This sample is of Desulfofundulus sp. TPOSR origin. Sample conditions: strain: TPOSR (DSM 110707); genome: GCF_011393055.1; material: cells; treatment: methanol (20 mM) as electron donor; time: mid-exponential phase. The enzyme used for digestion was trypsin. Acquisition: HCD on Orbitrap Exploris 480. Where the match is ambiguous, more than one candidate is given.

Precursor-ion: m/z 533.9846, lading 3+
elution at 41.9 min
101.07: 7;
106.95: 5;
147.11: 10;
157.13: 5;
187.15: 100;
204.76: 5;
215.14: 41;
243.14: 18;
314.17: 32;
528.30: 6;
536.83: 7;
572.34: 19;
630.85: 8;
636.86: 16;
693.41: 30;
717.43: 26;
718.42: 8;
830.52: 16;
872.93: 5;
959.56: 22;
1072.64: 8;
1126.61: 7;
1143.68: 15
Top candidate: TLLEALEITERLAK, 0.99
PTMs: none; Elemental formula: C71H126N18O23; Monoisotopic mass: 1598.9243 Da; Explained intensity: 88%; Cleavages seen: 8 of 13; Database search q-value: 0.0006; From protein: Formiminotetrahydrofolate cyclodeaminase (SAMN02745219_02209, A0A1M6I5P9); Precursor neutral mass: 1598.932 Da
Peak identities:
ion	m/z
y1	147.11
y6	717.43
y7	830.52
y8	959.56
y9	1072.64
y9++	536.83
y10	1143.68
y10++	572.34
y11++	636.86
y12++	693.41
b2	215.14
b5	528.30
a2	187.15
int(LE)	243.14
int(LEA)	314.17